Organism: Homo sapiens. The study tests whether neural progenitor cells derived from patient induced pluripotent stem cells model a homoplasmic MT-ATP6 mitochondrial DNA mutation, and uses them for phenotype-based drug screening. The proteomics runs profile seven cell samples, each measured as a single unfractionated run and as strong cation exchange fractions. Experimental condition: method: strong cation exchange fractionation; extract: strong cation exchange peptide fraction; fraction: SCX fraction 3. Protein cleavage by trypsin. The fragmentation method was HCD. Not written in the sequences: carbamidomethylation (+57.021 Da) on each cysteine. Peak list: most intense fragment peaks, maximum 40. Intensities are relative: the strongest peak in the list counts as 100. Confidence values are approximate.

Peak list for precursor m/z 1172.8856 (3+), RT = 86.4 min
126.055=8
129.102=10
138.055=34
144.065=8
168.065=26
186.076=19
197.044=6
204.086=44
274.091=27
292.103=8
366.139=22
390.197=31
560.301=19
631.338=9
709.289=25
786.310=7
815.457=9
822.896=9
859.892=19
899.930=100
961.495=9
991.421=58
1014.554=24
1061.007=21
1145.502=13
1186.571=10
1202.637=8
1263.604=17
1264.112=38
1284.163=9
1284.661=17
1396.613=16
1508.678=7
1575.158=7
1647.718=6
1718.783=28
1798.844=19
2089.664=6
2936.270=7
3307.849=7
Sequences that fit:
* GSEGSPGHPGQPGPPGPPGAPGPCCGGVGAAAIAGIGGEK	90%
Modified residues: only the fixed ones
Formula: C148H230N46O50S2
Mass error: +1.1 ppm
Intensity explained: 62%
Cleavages seen: 11 of 39
Protein match: Collagen alpha-1(III) chain (COL3A1, P02461)
Protein's organism: Homo sapiens
Precursor neutral mass: 3515.635 Da
Labelled peaks: y4+ = 390.20, y6+ = 560.30, y7+ = 631.34, y9+ = 815.46, y12+ = 1014.55, y18++ = 822.90, y20+ = 1798.84, y20++ = 899.93, y24++ = 1061.01, y27++ = 1186.57, y29++ = 1263.60, b8+ = 709.29, b11+ = 991.42, b13+ = 1145.50, b16+ = 1396.61, b20+ = 1718.78, b20++ = 859.89, y1-H2O+ = 129.10, y29++ 13C = 1264.11